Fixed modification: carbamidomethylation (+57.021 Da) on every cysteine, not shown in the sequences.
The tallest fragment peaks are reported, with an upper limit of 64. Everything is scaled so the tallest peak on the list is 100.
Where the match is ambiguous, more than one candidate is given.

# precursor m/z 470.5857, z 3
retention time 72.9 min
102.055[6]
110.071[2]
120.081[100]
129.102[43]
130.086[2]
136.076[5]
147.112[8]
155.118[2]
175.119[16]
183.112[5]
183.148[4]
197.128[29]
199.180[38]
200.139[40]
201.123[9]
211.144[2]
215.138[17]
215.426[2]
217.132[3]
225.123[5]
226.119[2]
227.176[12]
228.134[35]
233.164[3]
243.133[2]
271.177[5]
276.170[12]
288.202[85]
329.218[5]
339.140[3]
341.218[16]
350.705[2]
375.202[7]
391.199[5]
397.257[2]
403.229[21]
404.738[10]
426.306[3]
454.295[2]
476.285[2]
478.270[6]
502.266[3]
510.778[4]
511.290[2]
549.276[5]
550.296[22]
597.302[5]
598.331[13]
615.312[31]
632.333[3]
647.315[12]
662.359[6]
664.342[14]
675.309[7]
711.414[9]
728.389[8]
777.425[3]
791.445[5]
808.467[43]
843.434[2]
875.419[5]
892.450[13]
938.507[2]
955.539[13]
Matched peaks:
immonium F 120.081
y2 288.202
internal-IN-CO 200.139
internal-IN 228.134
b5-H2O 615.312
y4 550.296
y3 403.229
a2 215.138
y1 175.119
y5 664.342
y7 892.450
internal-FK 276.170
y5-NH3 647.315
internal-INF 375.202
a1 102.055
y7-NH3 875.419
y2-NH3 271.177
b2-H2O 225.123
internal-FKD 391.199
y8(2+) 510.778
y6 777.425
y10-NH3(2+) 632.333
y8-NH3(2+) 502.266
b2 243.133
Proposed peptide: ELFKDINFDLR
Confidence: 99%
Calculated mass: 1408.7351 Da
Backbone bonds with an ion: 9 of 10
Protein: Uncharacterized protein (A0A7M7HBP6)
Neutral mass: 1408.735 Da
Order taken from the database: E1-L2
Another precursor seems to contribute: LLNIFPLSNHLK [z=3] - y1 147.112, b2 227.176, b3 341.218, y3 397.257, y5 598.331, y6 711.414, y7 808.467, y8 955.539

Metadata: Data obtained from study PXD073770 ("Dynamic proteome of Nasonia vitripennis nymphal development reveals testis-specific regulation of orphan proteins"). Species sampled: Nasonia vitripennis. Enzymatic digestion was performed using trypsin. For these measurements the instrument was Q Exactive HF.